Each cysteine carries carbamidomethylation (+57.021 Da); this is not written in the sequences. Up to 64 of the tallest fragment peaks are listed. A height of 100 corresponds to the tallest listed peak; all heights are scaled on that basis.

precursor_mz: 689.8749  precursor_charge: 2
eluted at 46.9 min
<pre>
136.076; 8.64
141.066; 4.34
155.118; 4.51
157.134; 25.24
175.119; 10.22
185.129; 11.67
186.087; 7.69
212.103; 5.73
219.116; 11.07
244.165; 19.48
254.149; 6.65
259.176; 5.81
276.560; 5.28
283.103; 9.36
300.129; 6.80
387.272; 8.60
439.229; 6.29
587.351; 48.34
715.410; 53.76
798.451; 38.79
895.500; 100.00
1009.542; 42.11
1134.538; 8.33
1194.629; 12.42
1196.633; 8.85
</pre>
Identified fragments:
175.12: y1 +R
387.27: y3 +VL
587.35: y5 +AE
715.41: y6 +Q
798.45: y7 +T(-h2o)
895.50: y8 +P
1009.54: y9 +N
1194.63: y11 +GQ
185.13: b2 +AL
157.13: a2
186.09: internal GQ
212.10: internal NP
300.13: internal GQN
Ranking:
  ALGQNPT(-h2o)QAEVLR [90%]
Modifications: dehydration on T7; Precursor error: -0.9 ppm; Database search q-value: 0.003

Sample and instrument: The sample was taken from Mus musculus. Sample details: material: soleus muscle fiber sarcoplasm, laser-microdissected; extract: tryptic digest. Enzyme: trypsin. Instrument = Q Exactive.